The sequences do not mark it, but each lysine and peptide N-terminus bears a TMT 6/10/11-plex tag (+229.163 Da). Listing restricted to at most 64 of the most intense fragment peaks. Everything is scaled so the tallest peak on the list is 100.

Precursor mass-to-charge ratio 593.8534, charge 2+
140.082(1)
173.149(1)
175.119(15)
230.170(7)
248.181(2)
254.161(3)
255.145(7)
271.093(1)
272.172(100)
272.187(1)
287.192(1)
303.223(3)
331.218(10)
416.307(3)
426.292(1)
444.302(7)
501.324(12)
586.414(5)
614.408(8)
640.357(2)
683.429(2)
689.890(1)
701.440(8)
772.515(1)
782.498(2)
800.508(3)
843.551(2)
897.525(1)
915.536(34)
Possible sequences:
1) TIGISVDPR (99%)
Modifications: only the fixed ones
Monoisotopic mass: 1185.6920 Da
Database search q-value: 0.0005
Protein's organism: Canis lupus
Measured neutral mass: 1185.692 Da
Ion assignments:
175.119,y1
272.172,y2
331.218,b1
444.302,b2
501.324,b3
614.408,b4
701.440,b5
800.508,b6
915.536,b7
254.161,y2-H2O
255.145,y2-NH3
426.292,b2-H2O
683.429,b5-H2O
782.498,b6-H2O
897.525,b7-H2O
303.223,a1
416.307,a2
586.414,a4
772.515,a6
230.170,intact tag

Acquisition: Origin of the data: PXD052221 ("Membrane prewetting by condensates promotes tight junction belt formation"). Organism: Canis lupus familiaris. Experimental condition: strain: MDCK-II. The proteins had been digested by trypsin. The instrument used was Orbitrap Fusion Lumos.